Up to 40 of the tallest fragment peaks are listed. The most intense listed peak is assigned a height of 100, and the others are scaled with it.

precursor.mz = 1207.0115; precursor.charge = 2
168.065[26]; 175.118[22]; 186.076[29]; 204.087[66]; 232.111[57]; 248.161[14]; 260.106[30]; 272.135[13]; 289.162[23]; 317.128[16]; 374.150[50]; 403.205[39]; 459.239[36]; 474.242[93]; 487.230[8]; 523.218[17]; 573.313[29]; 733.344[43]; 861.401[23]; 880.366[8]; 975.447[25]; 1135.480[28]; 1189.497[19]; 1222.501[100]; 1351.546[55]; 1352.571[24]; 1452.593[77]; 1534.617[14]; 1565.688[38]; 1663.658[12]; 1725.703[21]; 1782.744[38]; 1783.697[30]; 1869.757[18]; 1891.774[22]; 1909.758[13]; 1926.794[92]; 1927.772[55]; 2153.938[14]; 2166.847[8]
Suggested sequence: C(+57.02)VGGIGSGC(+57.02)LTESC(+57.02)NQC(+57.02)VANNR (prob. 0.99)
Share of listed intensity explained: 76% | Bonds covered: 20 of 21 | Source protein: Uncharacterized protein (DPMN_031324, A0A9D4RH80)
What each peak is: 175.118 y1, 232.111 a2, 260.106 b2, 272.135 y2-NH3, 289.162 y2, 317.128 b3, 374.150 b4, 403.205 y3, 459.239 a5, 474.242 y4, 487.230 b5, 573.313 y5, 733.344 y6, 861.401 y7, 975.447 y8, 1135.480 y9, 1222.501 y10, 1351.546 y11, 1452.593 y12, 1534.617 b15-H2O, 1565.688 y13, 1663.658 b16-NH3, 1725.703 y14, 1782.744 y15, 1869.757 y16, 1909.758 y17-NH3, 1926.794 y17, 2153.938 y20

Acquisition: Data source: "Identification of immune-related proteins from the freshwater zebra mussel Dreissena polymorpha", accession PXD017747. Sample: Dreissena polymorpha. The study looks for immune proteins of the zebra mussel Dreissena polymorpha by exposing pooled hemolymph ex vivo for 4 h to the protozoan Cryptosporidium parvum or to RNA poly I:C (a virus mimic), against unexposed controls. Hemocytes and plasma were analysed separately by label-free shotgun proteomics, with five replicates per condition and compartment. Digestion protease: trypsin. For these measurements the instrument was Q Exactive HF.